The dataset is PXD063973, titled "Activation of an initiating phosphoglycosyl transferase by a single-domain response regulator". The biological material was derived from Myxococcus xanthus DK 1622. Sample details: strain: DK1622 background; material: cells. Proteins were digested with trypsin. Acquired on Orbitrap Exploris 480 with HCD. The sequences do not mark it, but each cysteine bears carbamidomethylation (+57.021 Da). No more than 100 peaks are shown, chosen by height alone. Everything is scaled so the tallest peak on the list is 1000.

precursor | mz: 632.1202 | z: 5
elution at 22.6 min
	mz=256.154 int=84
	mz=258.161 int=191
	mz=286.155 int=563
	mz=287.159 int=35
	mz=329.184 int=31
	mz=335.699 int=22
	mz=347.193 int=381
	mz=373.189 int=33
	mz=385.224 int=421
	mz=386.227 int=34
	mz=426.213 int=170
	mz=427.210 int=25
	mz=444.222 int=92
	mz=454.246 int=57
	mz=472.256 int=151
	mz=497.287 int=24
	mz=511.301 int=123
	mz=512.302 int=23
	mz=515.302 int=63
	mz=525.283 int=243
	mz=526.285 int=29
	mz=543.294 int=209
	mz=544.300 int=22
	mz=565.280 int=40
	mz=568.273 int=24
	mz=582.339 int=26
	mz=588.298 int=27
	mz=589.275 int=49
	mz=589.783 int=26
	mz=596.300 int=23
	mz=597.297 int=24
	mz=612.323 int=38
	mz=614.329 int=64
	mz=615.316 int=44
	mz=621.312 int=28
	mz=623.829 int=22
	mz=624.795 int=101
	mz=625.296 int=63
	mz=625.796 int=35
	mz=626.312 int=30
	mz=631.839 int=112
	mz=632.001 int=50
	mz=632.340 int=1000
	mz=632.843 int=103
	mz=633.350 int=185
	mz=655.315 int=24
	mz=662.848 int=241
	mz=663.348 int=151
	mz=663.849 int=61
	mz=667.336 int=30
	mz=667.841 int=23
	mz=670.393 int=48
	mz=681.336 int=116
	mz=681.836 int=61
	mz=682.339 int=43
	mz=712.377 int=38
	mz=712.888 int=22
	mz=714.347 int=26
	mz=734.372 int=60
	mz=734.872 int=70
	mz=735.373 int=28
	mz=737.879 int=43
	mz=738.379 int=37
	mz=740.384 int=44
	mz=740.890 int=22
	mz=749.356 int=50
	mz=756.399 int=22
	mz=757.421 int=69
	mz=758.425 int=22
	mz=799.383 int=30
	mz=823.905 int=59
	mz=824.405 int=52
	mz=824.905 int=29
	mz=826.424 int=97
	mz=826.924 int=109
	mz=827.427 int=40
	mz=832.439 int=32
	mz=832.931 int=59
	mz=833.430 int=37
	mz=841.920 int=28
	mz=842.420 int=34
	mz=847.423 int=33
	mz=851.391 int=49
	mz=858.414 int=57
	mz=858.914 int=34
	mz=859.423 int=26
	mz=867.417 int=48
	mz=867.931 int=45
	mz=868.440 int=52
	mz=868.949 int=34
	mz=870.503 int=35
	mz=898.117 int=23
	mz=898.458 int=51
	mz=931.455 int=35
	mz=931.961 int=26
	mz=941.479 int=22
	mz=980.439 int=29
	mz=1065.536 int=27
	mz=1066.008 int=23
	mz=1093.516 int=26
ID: ATQDIHGAHVM(ox)ALLGDSVTTDHISPAGNIAK
ID confidence: strong
Theoretical neutral mass: 3155.5670 Da
Error: -0.7 ppm
Bond coverage: 11 of 30
Protein: Aconitate hydratase (acnA, Q1DCK3)
Organism: Myxococcus xanthus
Measured neutral mass: 3155.565 Da
Peak identities:
335.699  y7²⁺
589.275  b11²⁺
612.323  y12²⁺
624.795  b12²⁺
625.296  b12²⁺+i
625.796  b12²⁺+2i
662.848  y13²⁺
663.348  y13²⁺+i
663.849  y13²⁺+2i
670.393  y7
681.336  b13²⁺
681.836  b13²⁺+i
682.339  b13²⁺+2i
712.377  y14²⁺
737.879  b14²⁺
738.379  b14²⁺+i
757.421  y8
758.425  y8+i
823.905  b16²⁺
824.405  b16²⁺+i
824.905  b16²⁺+2i
841.920  y17²⁺
842.420  y17²⁺+i
858.414  b17-H2O²⁺
858.914  b17-H2O²⁺+i
859.423  b17-H2O²⁺+2i
867.417  b17²⁺
870.503  y9
898.458  y18²⁺